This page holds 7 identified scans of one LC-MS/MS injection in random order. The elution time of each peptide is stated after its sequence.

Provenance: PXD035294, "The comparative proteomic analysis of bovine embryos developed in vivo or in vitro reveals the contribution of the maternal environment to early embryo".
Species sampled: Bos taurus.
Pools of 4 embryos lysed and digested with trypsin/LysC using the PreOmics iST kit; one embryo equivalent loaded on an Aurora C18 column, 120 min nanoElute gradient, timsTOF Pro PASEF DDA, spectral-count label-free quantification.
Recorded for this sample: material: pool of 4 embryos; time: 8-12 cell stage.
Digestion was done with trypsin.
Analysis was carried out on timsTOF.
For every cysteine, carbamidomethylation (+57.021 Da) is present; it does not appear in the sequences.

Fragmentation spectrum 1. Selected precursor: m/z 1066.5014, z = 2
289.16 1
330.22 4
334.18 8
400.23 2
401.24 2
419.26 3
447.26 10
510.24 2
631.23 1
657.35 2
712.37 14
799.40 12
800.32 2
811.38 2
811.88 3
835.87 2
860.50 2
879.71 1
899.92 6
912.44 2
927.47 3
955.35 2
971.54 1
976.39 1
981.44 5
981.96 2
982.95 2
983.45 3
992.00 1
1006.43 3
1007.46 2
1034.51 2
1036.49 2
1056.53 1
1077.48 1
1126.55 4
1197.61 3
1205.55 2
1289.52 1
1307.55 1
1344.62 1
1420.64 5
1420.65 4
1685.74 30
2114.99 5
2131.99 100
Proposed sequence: VAYIPDEM[Oxidation]AAQQSPSQQPR (99%)
Peak identities:
400.23: y3
712.37: y6
799.40: y7
927.47: y8
1126.55: y10
1344.62: y12
1685.74: y15
899.92: y16 2+
981.44: y17 2+
334.18: b3
447.26: b4
1077.48: b10
1205.55: b11
1420.64: b13
419.26: a4
1034.51: parent-CH4SO 2+
2131.99: parent
631.23: int. PDEM[Oxidation]AA
Eluted at 39.1 min

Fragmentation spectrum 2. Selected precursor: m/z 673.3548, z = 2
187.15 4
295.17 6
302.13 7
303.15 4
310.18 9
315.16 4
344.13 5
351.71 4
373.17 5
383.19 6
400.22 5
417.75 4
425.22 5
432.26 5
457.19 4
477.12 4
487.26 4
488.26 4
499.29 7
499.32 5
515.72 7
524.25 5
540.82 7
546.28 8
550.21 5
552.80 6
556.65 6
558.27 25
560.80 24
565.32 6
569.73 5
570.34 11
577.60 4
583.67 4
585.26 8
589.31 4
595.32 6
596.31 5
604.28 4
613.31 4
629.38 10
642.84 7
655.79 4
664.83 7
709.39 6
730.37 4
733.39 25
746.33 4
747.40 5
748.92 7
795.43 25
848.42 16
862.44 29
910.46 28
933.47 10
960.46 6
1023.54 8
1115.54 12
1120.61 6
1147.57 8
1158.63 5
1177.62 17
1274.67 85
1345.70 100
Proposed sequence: APGPLDSLYGTVR (99%)
Peak identities:
432.26: y4
595.32: y5
795.43: y7
910.46: y8
1023.54: y9
1120.61: y10
560.80: y10 2+
1177.62: y11
589.31: y11 2+
1274.67: y12
733.39: b8-H2O
1345.70: parent
Eluted at 63.0 min

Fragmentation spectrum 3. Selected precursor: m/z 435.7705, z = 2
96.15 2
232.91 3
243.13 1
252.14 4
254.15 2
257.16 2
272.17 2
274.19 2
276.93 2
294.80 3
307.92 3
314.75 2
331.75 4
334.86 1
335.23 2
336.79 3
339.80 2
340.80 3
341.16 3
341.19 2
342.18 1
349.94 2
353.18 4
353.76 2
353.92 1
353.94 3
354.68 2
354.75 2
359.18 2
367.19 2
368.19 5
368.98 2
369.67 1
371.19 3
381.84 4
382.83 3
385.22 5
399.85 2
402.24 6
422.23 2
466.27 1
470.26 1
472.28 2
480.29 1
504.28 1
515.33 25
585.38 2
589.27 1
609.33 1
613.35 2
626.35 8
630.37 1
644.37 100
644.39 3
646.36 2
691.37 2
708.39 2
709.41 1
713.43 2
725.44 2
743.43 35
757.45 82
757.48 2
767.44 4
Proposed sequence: ILEIQVR (99%)
Peak identities:
274.19: y2
402.24: y3
515.33: y4
644.37: y5
757.45: y6
257.16: y2-NH3
385.22: y3-NH3
626.35: y5-H2O
243.13: int. LE
353.18: int. EIQ-H2O
371.19: int. EIQ
470.26: int. EIQV
Eluted at 40.5 min

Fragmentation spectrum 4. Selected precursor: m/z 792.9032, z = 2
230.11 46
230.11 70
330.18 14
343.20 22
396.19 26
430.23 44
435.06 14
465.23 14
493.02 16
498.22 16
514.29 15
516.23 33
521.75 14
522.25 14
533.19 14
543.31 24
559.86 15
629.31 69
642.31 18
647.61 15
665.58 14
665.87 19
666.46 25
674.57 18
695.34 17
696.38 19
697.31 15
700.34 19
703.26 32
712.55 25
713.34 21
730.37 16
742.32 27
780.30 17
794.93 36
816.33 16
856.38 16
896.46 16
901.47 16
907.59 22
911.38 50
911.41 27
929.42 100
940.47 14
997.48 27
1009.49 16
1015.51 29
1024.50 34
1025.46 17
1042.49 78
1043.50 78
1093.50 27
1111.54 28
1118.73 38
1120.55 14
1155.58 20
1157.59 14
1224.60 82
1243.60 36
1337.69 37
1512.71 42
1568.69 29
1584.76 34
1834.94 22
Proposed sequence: ILDTADENGLLSLPN (99%)
Peak identities:
230.11: y2
343.20: y3
430.23: y4
543.31: y5
1243.60: y12
514.29: b5
629.31: b6
929.42: b9
1042.49: b10
1155.58: b11
911.41: b9-H2O
1024.50: b10-H2O
1025.46: b10-NH3
1224.60: b12-H2O
1337.69: b13-H2O
1043.50: b10 isotope
Eluted at 81.0 min

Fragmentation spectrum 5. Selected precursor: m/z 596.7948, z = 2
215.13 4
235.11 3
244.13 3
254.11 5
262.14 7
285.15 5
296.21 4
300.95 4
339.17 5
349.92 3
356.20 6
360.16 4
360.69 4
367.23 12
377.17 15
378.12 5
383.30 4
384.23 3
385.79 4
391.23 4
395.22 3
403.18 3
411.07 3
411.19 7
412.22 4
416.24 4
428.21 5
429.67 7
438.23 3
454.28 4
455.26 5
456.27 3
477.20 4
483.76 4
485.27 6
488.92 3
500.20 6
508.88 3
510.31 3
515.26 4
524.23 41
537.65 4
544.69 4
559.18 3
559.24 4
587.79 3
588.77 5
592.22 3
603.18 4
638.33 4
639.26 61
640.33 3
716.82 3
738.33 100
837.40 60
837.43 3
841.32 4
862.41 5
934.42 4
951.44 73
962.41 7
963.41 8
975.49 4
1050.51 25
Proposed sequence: AAVNVVDFDDK (99%)
Peak identities:
262.14: y2
377.17: y3
524.23: y4
639.26: y5
738.33: y6
837.40: y7
951.44: y8
1050.51: y9
356.20: b4
455.26: b5
244.13: y2-H2O
934.42: y8-NH3
339.17: b4-NH3
587.79: parent-H2O 2+
285.15: int. AVN
428.21: int. NVVD
477.20: int. VDFD
Eluted at 44.3 min

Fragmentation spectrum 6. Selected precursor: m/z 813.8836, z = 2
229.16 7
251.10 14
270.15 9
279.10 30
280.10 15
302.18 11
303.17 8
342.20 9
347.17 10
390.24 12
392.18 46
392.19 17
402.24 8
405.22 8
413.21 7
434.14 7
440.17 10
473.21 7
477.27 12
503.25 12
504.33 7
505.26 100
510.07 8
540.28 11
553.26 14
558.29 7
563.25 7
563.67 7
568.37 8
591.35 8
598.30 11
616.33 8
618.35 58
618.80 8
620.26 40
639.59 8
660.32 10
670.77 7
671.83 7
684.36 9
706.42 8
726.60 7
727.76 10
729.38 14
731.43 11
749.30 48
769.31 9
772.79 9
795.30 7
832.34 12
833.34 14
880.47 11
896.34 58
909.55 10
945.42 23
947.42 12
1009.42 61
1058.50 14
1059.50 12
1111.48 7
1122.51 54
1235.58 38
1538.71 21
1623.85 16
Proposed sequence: DYLLLLM[Oxidation]EGTDDGR (99%)
Peak identities:
347.17: y3
563.25: y5
620.26: y6
749.30: y7
896.34: y8
1009.42: y9
1122.51: y10
1235.58: y11
279.10: b2
392.18: b3
505.26: b4
618.35: b5
731.43: b6
832.34: y8-CH4SO
945.42: y9-CH4SO
1058.50: y10-CH4SO
251.10: a2
477.27: a4
390.24: int. YLL
Eluted at 77.1 min

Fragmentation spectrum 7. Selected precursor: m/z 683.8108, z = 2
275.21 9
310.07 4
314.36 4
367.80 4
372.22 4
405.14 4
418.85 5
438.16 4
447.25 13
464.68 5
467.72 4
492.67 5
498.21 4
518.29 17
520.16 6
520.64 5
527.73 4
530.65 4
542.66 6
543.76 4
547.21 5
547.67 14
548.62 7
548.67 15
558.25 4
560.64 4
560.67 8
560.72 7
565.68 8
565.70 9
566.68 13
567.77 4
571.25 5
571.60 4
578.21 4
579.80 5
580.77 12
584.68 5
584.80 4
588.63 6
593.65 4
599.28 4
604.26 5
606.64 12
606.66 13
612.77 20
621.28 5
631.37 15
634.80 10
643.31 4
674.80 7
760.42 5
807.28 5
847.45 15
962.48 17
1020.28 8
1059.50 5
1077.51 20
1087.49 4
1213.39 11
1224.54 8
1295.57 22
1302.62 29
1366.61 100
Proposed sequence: AAM[Oxidation]DDSEIAGDKK (99%)
Peak identities:
275.21: y2
447.25: y4
518.29: y5
631.37: y6
760.42: y7
847.45: y8
962.48: y9
1077.51: y10
1224.54: y11
612.77: y11 2+
1295.57: y12
405.14: b4
372.22: y3-H2O
1059.50: y10-H2O
580.77: y11-CH4SO 2+
604.26: y11-NH3 2+
674.80: parent-H2O 2+
1366.61: parent
Eluted at 2.4 min